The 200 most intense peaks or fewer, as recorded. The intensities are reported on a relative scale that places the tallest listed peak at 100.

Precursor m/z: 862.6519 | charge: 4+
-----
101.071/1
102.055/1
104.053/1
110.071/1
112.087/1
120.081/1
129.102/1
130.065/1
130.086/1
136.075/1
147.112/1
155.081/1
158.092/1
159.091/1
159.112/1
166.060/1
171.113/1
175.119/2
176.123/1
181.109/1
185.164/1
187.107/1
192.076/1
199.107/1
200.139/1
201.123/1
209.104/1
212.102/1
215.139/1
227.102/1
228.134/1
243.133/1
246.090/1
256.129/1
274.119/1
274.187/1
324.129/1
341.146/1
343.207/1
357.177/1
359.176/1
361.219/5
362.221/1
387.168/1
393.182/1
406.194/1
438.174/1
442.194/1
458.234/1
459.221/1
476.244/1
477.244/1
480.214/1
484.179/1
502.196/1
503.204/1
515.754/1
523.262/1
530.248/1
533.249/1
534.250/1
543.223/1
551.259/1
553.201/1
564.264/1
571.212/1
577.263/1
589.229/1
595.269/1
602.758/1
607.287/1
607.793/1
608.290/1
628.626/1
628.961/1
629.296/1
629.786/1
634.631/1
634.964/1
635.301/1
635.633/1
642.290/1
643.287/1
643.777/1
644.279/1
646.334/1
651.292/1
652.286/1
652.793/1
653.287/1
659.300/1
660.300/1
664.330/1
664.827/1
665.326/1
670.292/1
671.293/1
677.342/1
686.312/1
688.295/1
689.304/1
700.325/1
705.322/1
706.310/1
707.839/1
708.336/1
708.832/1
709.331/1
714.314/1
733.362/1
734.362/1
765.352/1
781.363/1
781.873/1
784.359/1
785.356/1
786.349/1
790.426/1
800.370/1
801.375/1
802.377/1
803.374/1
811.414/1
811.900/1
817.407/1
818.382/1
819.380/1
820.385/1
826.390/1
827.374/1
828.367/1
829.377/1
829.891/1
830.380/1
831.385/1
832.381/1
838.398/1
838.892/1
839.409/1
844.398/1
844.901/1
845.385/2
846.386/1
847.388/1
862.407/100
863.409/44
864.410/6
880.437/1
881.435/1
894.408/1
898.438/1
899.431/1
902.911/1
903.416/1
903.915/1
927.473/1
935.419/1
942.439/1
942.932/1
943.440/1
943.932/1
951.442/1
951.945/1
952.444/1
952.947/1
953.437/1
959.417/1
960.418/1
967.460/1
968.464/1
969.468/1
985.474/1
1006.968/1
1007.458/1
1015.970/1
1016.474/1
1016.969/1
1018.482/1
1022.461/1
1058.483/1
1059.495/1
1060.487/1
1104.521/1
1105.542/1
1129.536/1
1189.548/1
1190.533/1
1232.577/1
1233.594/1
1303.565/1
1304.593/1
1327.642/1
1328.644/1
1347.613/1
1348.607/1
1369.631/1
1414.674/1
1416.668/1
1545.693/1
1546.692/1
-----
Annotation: 175.12 y1 | 533.25 y4 | 646.33 y5 | 733.36 y6 | 880.44 y7 | 967.46 y8 | 1104.52 y9 | 1232.58 y10 | 1347.61 y11 | 781.36 y13++ | 838.40 y14++ | 902.91 y15++ | 951.44 y16++ | 634.63 y16+++ | 1015.97 y17++ | 1129.54 y19++ | 187.11 b2 | 530.25 b5 | 830.38 b7 | 959.42 b8 | 480.21 b8++ | 1058.48 b9 | 595.27 b10++ | 1303.57 b11 | 652.29 b11++ | 1416.67 b12 | 1545.69 b13 | 827.37 b21+++ | 158.09 y1-NH3 | 629.30 y5-NH3 | 607.79 y10-H2O++ | 829.89 y14-NH3++ | 894.41 y15-NH3++ | 942.44 y16-H2O++ | 942.93 y16-NH3++ | 1006.97 y17-H2O++ | 643.29 b11-H2O++ | 643.78 b11-NH3++ | 700.33 b12-NH3++ | 1348.61 b23-H2O++ | 159.11 a2 | 802.38 a7 | 341.15 int. PEN | 357.18 int. NLE | 359.18 int. MNL | 442.19 int. PENT | 101.07 immonium Q | 102.06 immonium E | 104.05 immonium M | 110.07 immonium H | 112.09 immonium R-NH3 | 120.08 immonium F | 136.08 immonium Y | 176.12 y1 isotope | 534.25 y4 isotope | 608.29 y10-H2O++ isotope | 634.96 y16+++ isotope | 635.30 y16+++ 2nd isotope | 635.63 y16+++ 3rd isotope | 644.28 b11-NH3++ isotope | 652.79 b11++ isotope | 734.36 y6 isotope | 803.37 a7 isotope | 831.39 b7 isotope | 838.89 y14++ isotope | 881.44 y7 isotope | 903.42 y15++ isotope | 903.92 y15++ 2nd isotope | 943.44 y16-NH3++ isotope | 951.95 y16++ isotope | 952.44 y16++ 2nd isotope | 952.95 y16++ 3rd isotope | 960.42 b8 isotope | 968.46 y8 isotope | 969.47 y8 2nd isotope | 1016.47 y17++ isotope | 1016.97 y17++ 2nd isotope | 1059.50 b9 isotope | 1546.69 b13 isotope
Proposed peptide: VSNTQYHEVMNLEPENTLDQHSFSLPTC[Carbamidomethyl]R selected as M+1 (90%)
Calculated mass: 3445.5667 Da | Intensity explained: 10% | Organism: Homo sapiens | Stretches of unproven order: V1-S2, N3-Q5, Y6-H7, T17-L18, P26-C28

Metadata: The specimen is from Homo sapiens. Recorded for this sample: strain: primary erythroid progenitor (CFU-E) cells; material: whole cell lysate; clinical group: healthy donor; treatment: unstimulated, growth factor deprived; method: label-free LC-MS/MS, Q Exactive. Digestion enzyme: trypsin. The technique used to fragment the peptides was HCD.